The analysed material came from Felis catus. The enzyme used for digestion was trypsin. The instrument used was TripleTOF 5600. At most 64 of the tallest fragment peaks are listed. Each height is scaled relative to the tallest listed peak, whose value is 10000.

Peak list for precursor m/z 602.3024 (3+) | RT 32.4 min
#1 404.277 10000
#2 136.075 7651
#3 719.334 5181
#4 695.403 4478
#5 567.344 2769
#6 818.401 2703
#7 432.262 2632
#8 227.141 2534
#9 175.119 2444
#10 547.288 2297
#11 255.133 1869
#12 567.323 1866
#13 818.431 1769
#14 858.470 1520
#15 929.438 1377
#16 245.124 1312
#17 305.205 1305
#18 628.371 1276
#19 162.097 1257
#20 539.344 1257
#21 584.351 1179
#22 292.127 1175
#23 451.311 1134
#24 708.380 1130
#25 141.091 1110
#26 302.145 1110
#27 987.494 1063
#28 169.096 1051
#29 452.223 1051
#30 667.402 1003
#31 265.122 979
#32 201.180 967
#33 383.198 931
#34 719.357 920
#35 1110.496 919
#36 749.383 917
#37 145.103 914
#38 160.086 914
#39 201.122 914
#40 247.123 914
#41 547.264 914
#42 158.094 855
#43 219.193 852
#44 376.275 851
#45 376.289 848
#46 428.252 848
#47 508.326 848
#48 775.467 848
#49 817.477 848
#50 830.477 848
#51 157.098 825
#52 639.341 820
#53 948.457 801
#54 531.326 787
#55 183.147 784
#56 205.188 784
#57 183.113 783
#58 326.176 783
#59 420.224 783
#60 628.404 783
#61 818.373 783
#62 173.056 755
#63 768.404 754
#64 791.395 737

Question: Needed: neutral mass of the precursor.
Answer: 1803.885 Da. Working: subtract the proton mass 1.00728 from the m/z, then multiply by 3.

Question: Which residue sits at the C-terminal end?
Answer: Arginine, R.

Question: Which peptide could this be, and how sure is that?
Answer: (itraq8)-VYQYEVGDDLSGR
Probability correct: 99%

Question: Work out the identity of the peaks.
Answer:
immonium Y 136.08
int(VG) 157.10
y1-NH3 158.09
int(GD) 173.06
y1 175.12
int(LS-H2O) 183.11
int(LS) 201.12
int(YQ) 292.13
y3-NH3 302.15
a1 376.29
b1 404.28
y4 432.26
a2 539.34
y5 547.29
b2 567.34
a3 667.40
b3 695.40
y7 719.33
y8 818.40
a4 830.48
b4 858.47
y9-H2O 929.44
b5 987.49
y10 1110.50